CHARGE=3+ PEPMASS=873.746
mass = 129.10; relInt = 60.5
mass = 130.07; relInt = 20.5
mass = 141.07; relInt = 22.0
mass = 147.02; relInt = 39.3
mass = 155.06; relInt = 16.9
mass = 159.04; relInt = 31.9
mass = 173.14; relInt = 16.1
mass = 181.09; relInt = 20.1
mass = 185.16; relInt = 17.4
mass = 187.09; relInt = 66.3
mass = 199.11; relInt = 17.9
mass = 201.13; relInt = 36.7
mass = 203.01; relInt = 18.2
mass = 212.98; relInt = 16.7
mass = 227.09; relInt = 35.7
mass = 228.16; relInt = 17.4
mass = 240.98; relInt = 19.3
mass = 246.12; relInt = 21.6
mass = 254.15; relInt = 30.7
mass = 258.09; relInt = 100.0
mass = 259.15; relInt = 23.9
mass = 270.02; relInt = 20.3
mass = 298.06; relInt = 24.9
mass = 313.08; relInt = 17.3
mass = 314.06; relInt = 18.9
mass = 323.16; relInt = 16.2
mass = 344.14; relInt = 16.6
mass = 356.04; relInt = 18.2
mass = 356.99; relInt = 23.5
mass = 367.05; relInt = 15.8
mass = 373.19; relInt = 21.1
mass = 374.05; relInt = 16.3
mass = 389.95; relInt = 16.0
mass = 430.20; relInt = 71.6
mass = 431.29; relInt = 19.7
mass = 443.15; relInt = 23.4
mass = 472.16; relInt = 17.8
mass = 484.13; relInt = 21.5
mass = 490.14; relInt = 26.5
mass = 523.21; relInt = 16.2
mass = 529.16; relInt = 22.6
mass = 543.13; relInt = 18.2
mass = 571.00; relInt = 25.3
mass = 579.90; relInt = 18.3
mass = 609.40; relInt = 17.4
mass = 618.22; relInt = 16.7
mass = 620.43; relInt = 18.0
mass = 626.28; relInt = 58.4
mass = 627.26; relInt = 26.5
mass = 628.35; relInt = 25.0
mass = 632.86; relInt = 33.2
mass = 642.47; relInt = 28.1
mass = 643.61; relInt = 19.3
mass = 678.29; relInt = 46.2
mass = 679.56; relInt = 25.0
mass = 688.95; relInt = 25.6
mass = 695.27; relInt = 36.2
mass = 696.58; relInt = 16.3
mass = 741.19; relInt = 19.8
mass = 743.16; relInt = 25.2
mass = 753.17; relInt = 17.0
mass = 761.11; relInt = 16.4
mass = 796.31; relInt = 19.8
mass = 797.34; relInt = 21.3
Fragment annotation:
- 129.10: y1-18
- 147.02: y1
- 159.04: a2
- 187.09: b2
- 258.09: b3
- 373.19: y3
- 430.20: y4
- 431.29: y4 isotope
- 529.16: y5
- 626.28: y6
- 627.26: y6 isotope
- 695.27: y7-98
- 796.31: y8-98
Shortlist:
1. GEAMATVVKPEESPAEVTS[Phospho]PVGPEK	0.75
2. GEAMATVVKPEES[Phospho]PAEVTSPVGPEK	0.05
3. GEAMATVVKPEESPAEVT[Phospho]SPVGPEK	0.05
Protein: SR-related and CTD-associated factor 4 (Scaf4, Q7TSH6)
Location: 1149-1173
Measured neutral mass: 2618.216 Da

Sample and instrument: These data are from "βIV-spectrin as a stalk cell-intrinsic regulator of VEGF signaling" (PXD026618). The sample was obtained from Mus musculus. The sample: material: endothelial cells; extract: phosphopeptide enrichment, Fe-NTA. Run on Orbitrap Fusion Lumos. Fragment tolerance: 0.5 m/z.